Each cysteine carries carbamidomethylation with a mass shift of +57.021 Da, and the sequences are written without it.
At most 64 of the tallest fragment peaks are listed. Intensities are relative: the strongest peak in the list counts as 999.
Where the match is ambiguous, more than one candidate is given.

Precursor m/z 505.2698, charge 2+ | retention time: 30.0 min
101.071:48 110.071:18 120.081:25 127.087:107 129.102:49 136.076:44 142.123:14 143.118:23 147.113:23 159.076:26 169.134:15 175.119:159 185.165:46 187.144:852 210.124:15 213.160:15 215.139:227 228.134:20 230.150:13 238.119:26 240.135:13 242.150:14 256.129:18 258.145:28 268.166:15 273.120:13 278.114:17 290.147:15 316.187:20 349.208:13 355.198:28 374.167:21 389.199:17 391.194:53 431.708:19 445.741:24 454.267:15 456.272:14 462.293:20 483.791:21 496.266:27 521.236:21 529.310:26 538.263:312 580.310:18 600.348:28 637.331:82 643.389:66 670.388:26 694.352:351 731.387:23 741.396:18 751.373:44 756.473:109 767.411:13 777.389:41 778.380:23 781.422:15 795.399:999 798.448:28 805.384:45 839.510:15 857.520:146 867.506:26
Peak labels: imm. F 120.081; int TG 159.076; y1 175.119; a2 187.144; b2 215.139; int TGV-H2O 240.135; int TGV 258.145; y2-NH3 273.120; y2 290.147; b3 316.187; b4-H2O 355.198; y3-NH3 374.167; y7-H2O²⁺ 389.199; y3 391.194; y8-H2O²⁺ 445.741; b5-H2O 454.267; prec-H2O²⁺ 496.266; y4-NH3 521.236; y4 538.263; y5 637.331; y6 694.352; y7-H2O 777.389; y7-NH3 778.380; y7 795.399
First choice: TLTGVFTDR - 0.99
Modified residues: none
Chemical formula: C44H72N12O15
Monoisotopic mass: 1008.5240 Da
Error: +1.0 ppm
Backbone bonds with an ion: 7 of 8
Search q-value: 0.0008
Taxon: Flavobacterium johnsoniae
Peptide ends: one end was not made by the enzyme

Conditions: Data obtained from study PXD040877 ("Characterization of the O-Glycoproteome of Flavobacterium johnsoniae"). Taxon: Flavobacterium johnsoniae UW101. Cells fractionated into membrane, soluble and culture fluid; SDS-PAGE, 12 gel bands excised, in-gel trypsin digestion; label-free LC-MS/MS on Orbitrap Fusion Lumos. Cleavage enzyme: trypsin. Run on Orbitrap Fusion Lumos.